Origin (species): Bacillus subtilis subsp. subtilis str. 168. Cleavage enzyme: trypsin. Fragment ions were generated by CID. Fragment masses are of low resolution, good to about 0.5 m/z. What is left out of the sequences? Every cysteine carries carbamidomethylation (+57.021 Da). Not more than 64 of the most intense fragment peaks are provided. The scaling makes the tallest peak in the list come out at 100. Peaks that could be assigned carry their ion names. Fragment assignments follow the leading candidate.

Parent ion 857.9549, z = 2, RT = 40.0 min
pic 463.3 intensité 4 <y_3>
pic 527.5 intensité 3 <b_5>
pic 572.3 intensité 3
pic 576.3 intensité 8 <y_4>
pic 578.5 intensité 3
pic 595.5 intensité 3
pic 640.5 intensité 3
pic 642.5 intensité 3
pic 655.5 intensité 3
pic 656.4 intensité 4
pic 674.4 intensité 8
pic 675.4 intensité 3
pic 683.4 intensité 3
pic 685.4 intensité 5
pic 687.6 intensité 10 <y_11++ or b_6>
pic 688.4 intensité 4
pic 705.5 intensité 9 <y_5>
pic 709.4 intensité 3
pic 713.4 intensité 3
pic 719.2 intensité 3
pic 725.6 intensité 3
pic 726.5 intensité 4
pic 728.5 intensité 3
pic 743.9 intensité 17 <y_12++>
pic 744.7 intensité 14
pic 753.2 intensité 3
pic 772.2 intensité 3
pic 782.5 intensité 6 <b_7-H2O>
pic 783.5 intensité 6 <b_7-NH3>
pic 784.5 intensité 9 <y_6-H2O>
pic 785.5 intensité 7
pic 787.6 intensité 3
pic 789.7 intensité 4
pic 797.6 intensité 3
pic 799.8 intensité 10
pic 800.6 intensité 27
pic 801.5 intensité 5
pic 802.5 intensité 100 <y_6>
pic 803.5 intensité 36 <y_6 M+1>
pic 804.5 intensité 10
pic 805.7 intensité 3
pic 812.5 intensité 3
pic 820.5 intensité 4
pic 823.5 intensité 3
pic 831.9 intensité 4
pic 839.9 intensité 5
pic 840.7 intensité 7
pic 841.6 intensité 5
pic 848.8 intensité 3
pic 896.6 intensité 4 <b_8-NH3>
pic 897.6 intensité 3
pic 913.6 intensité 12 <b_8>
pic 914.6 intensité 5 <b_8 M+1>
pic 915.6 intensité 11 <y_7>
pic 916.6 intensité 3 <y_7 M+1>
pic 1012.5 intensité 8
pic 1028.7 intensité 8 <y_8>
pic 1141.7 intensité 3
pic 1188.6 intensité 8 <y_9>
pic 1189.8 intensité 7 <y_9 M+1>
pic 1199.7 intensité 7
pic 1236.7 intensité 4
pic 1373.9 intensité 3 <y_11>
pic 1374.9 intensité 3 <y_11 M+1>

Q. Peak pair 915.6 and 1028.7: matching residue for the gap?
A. The difference is 113.1, which corresponds to leucine or isoleucine (L/I), residue mass 113.1.

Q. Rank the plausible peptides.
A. VEIGQCLIPELCRK - 0.99

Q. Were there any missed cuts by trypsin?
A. Missed cleavage count: 1; located after R13.

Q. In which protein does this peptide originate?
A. SPbeta prophage-derived uncharacterized HTH-type transcriptional regulator YopS (yopS, O34766), residues 4 to 17.

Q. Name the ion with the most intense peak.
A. m/z 802.5: y_6, the last 6 residues (PELCRK), charge 1+.